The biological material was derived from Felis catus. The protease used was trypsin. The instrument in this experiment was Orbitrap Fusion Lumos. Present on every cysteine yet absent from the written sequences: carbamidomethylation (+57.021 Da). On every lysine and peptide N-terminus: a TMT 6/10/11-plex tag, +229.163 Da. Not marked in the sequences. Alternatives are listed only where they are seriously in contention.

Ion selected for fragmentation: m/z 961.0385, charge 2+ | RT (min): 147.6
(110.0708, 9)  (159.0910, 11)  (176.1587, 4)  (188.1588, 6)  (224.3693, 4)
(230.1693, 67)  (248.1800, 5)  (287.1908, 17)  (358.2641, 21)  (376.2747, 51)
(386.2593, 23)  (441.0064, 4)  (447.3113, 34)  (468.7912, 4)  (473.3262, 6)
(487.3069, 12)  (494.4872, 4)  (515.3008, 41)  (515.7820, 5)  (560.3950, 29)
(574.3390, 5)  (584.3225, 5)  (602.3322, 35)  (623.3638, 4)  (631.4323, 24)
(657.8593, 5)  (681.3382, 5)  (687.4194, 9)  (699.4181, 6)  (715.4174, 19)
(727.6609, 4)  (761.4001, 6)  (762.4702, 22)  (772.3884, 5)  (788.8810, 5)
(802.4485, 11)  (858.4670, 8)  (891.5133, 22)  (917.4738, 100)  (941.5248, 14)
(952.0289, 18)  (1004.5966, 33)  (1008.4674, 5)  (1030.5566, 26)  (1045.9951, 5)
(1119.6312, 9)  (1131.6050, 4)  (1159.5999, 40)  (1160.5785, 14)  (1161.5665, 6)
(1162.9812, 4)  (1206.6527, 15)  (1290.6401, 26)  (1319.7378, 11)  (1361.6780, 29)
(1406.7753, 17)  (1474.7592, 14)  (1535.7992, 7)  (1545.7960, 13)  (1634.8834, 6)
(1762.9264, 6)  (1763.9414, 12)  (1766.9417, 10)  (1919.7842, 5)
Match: GVESLSDIEMALAK
Confidence in the match: confident, 99%
Modified residues: only the fixed ones; Chemical formula: C78[13C]8H147N17[15N]2O27S; Monoisotopic mass: 1920.0644 Da; Share of listed intensity explained: 80%; Protein: Microtubule-associated protein (MAP4, A0ABI8AQJ9); Protein positions: 386-399; Measured neutral mass: 1920.062 Da; Order not shown by the fragments: none
Explained peaks: 376.27 is y(1), 447.31 is y(2), 560.40 is y(3), 631.43 is y(4), 762.47 is y(5), 891.51 is y(6), 1004.60 is y(7), 1119.63 is y(8), 1206.65 is y(9), 1319.74 is y(10), 1406.78 is y(11), 1634.88 is y(13), 287.19 is b(1), 386.26 is b(2), 515.30 is b(3), 602.33 is b(4), 715.42 is b(5), 802.45 is b(6), 917.47 is b(7), 1030.56 is b(8), 1159.60 is b(9), 1290.64 is b(10), 1361.68 is b(11), 1474.76 is b(12), 1545.80 is b(13), 584.32 is b(4)-H2O, 358.26 is a(2), 487.31 is a(3), 574.34 is a(4), 687.42 is a(5), 1131.61 is a(9), 952.03 is prec-H2O^2+, 230.17 is cleaved tag